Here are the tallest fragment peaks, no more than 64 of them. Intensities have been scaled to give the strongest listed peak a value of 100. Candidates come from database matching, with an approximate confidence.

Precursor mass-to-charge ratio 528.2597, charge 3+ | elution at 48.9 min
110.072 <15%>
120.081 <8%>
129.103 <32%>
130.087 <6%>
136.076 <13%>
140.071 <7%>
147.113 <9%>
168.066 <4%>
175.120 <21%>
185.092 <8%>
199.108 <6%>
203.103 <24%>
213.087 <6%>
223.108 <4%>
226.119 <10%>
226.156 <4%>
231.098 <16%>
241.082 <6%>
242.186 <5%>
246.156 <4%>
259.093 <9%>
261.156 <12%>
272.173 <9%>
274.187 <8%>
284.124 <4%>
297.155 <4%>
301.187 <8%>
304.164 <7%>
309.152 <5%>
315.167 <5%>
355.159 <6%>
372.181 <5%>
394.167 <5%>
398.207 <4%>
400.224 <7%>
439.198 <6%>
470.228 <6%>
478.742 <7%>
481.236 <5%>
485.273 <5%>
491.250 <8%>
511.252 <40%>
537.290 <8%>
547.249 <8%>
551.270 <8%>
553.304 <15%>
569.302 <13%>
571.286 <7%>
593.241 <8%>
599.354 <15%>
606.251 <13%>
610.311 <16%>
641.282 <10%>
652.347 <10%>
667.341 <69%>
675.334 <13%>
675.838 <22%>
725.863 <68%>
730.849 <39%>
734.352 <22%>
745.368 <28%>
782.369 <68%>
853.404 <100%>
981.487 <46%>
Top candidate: TEEELKAN[+0.9840]GVSYNK (secure, 99%)
Modifications: deamidation on N8
Molecular formula: C67H107N17O27
Calculated monoisotopic mass: 1581.7522 Da
Error: +3.2 ppm
Intensity explained: 45%
Bonds covered: 9 of 13
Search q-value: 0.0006
Taxon: Toxoplasma gondii
Neutral mass: 1581.757 Da
Order not shown by the fragments: T1-E2, E3-L5, S11-Y12
Explained peaks:
110.072 <15%> (?)
120.081 <8%> (?)
129.103 <32%> (y1-H2O)
130.087 <6%> (y1-NH3)
136.076 <13%> (imm(Y))
140.071 <7%> (?)
147.113 <9%> (y1)
168.066 <4%> (?)
175.120 <21%> (?)
185.092 <8%> (?)
199.108 <6%> (?)
203.103 <24%> (a2)
213.087 <6%> (b2-H2O)
223.108 <4%> (?)
226.119 <10%> (?)
226.156 <4%> (?)
231.098 <16%> (b2)
241.082 <6%> (internal EE-H2O)
242.186 <5%> (internal LK)
246.156 <4%> (?)
259.093 <9%> (internal EE)
261.156 <12%> (y2)
272.173 <9%> (?)
274.187 <8%> (?)
284.124 <4%> (?)
297.155 <4%> (y5-NH3²⁺)
301.187 <8%> (?)
304.164 <7%> (?)
309.152 <5%> (?)
315.167 <5%> (internal KAN[+0.9840])
355.159 <6%> (?)
372.181 <5%> (?)
394.167 <5%> (?)
398.207 <4%> (?)
400.224 <7%> (?)
439.198 <6%> (?)
470.228 <6%> (?)
478.742 <7%> (?)
481.236 <5%> (?)
485.273 <5%> (?)
491.250 <8%> (y9²⁺)
511.252 <40%> (y4)
537.290 <8%> (?)
547.249 <8%> (?)
551.270 <8%> (?)
553.304 <15%> (?)
569.302 <13%> (?)
571.286 <7%> (?)
593.241 <8%> (?)
599.354 <15%> (?)
606.251 <13%> (?)
610.311 <16%> (y5)
641.282 <10%> (?)
652.347 <10%> (?)
667.341 <69%> (y6)
675.334 <13%> (?)
675.838 <22%> (?)
725.863 <68%> (?)
730.849 <39%> (?)
734.352 <22%> (?)
745.368 <28%> (?)
782.369 <68%> (y7)
853.404 <100%> (y8)
981.487 <46%> (?)

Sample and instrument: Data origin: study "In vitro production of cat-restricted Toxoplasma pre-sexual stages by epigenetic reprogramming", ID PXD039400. Species listed for the study: Homo sapiens and Toxoplasma gondii RH. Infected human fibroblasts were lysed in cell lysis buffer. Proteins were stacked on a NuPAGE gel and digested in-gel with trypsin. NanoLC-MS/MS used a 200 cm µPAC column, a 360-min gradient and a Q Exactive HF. Sample conditions: strain: RH AP2XII-1 mAID / AP2XI-2 mAID; material: infected human foreskin fibroblast cells; genotype: AP2XII-1 and AP2XI-2 conditional double knockdown (auxin-inducible degron); treatment: indole-3-acetic acid (AP2 depletion); time: 48 h; medium: DMEM with 10% fetal bovine serum. Protein cleavage by trypsin. The data come from Q Exactive HF.